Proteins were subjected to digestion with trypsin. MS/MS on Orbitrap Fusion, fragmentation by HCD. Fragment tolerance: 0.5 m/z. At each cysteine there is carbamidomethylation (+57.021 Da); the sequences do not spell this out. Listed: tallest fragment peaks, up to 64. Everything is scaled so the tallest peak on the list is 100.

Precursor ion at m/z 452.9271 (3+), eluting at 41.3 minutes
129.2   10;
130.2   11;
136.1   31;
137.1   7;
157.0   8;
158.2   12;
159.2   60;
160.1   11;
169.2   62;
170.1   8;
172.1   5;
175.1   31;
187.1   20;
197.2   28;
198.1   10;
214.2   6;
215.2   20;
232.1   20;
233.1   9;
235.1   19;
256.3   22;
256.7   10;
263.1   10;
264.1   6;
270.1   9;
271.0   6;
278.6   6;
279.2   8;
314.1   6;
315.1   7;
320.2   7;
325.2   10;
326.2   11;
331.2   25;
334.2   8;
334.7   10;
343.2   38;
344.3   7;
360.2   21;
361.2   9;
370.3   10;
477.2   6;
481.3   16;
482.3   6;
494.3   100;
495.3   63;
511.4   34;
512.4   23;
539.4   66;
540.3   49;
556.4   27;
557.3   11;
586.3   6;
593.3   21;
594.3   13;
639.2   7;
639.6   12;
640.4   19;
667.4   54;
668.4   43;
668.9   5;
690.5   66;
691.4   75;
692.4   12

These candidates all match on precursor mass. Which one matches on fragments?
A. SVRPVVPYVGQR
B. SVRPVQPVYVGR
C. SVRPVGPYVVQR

Chosen: B (SVRPVQPVYVGR). Matched fragment ions of the b and y series: 8 for A, 14 for B and 7 for C.

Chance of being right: 0.99
Peak labels: Y immonium (136.1) | a2 (159.2) | b3++ (172.1) | y1 (175.1) | b2 (187.1) | y2-H2O (214.2) | y2-NH3 (215.2) | y2 (232.1) | y3-NH3 (314.1) | b6-H2O++ or b3-H2O (325.2) | b3-NH3 (326.2) | y3 (331.2) | b6++ (334.2) | b3 (343.2) | y4-NH3 (477.2) | y4 (494.3) | b5 (539.4) | y5 (593.3) | b6 (667.4) | y6 (690.5)